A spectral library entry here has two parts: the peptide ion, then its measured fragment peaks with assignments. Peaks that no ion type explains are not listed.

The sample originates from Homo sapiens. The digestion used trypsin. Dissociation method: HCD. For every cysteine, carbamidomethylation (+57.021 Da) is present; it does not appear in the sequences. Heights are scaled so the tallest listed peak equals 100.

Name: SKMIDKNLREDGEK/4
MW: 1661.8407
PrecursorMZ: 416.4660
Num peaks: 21
102.0553 4 imm(E)
104.0527 3 imm(M)
129.1021 100 y1-H2O+
130.0861 24 y1-NH3+
147.1125 16 y1+
216.1337 10 b2+
333.1772 4 y3+
347.1734 8 b3+
363.5259 3 y9+++
411.9612 4 p-H2O++++
412.2126 9 p-NH3++++
423.7195 8 y7++
439.5650 4 y11+++
480.7400 11 y8++
483.2475 18 y12+++
525.9401 3 y13+++
526.2775 3 y13+++ 13C
544.7873 9 y9++
602.2986 25 y10++
658.8397 8 y11++
659.3474 10 y11++ 13C
Chance of being right: 99%

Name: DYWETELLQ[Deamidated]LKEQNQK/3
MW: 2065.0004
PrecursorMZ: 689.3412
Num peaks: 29
129.1022 8 y1-H2O+
136.0755 16 imm(Y)
159.0915 71 imm(W)
231.0973 9 int. ET
251.1021 100 a2+
258.1444 6 y2-NH3+
275.1710 5 y2+
279.0973 12 b2+
316.1292 10 int. WE
342.1289 8 int. ETE-H2O
344.1801 7 int. TEL
360.1380 6 int. ETE
465.1758 5 b3+
517.2721 5 y4+
565.3146 6 y9++
621.8552 11 y10++
646.3157 12 y5+
686.3760 9 y11++
736.8996 35 y12++
774.4068 13 y6+
792.4158 15 y13-H2O++
801.4214 38 y13++
885.4606 5 y14-H2O++
885.9523 10 y14-NH3++
887.4926 13 y7+
894.4614 43 y14++
999.5163 7 y8-NH3+
1016.5375 18 y8+
1129.6223 16 y9+
Chance of being right: 99%